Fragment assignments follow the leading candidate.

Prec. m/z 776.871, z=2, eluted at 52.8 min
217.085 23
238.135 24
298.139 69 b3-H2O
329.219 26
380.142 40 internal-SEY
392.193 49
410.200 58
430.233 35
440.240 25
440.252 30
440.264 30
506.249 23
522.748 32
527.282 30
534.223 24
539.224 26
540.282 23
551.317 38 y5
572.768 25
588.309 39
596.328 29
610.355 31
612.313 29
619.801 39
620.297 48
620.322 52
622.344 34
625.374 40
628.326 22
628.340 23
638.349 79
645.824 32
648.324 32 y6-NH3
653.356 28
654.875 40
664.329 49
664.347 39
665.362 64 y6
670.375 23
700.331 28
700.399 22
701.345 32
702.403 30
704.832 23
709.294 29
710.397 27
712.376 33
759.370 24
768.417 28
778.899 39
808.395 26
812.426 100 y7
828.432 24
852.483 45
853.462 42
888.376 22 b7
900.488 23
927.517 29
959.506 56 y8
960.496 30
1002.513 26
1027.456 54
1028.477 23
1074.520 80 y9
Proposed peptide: VSEYDFFNYLAGK (confidence 0.90)
Formula: C74H101N15O22
Calculated monoisotopic mass: 1551.7246 Da
Explained intensity: 22%
Cleavages seen: 5 of 12
Residues whose order the peaks leave open: V1-Y4, Y9-K13

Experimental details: Organism(s): Phocaeicola dorei CL02T00C15. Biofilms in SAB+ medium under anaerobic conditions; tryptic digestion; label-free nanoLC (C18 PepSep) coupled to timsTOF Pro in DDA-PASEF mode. Experimental condition: strain: CL02T00C15; medium: SAB+ broth. Enzyme used for proteolysis: trypsin. Instrument used: timsTOF Pro.